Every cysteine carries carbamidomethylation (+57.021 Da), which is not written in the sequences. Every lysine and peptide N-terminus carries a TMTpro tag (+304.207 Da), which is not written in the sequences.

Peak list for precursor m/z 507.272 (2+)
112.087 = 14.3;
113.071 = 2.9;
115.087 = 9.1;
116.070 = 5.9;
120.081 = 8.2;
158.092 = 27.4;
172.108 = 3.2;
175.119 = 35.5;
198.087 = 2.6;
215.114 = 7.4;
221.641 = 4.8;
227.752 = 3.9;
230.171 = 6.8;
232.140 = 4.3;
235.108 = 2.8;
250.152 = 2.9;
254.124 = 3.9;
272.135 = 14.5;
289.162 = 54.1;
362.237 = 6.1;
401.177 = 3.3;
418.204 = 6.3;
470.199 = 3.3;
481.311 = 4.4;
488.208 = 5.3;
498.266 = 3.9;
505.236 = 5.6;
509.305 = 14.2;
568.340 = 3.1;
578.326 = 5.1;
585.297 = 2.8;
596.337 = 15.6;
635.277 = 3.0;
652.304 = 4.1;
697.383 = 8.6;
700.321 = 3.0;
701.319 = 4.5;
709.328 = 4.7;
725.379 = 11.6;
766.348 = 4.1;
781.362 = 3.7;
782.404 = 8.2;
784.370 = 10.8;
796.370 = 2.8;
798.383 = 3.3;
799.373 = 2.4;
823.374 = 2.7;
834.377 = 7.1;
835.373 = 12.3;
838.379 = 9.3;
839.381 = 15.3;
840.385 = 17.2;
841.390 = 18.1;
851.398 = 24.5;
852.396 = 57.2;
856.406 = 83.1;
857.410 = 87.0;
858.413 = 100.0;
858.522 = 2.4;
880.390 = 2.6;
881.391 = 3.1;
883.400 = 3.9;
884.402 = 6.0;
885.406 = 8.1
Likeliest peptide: GFSEGGR - 99%
Molecular formula: C37[13C]7H69N11[15N]2O14
Monoisotopic mass: 1012.5262 Da
Explained intensity: 33%
Bonds covered: 6 of 6
Source protein: Sarcoplasmic/endoplasmic reticulum calcium ATPase regulator ARLN (ARLN, Q8WVX3)
Position in protein: 19-25
Taxon: Homo sapiens
Interpreted peaks: y1 175.119; y2 232.140; y3 289.162; y4 418.204; y5 505.236; y6 652.304; b1 362.237; b2 509.305; b3 596.337; b4 725.379; b5 782.404; y1-NH3 158.092; y2-NH3 215.114; y3-NH3 272.135; y4-NH3 401.177; y5-NH3 488.208; y6-NH3 635.277; b3-H2O 578.326; a2 481.311; a3 568.340; a4 697.383; prec-H2O^2 498.266; imm R-NH3 112.087; imm F 120.081

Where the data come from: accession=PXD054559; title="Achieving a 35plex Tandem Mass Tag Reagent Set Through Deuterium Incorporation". The sample derives from Homo sapiens. The digesting enzyme was trypsin. The technique used to fragment the peptides was HCD.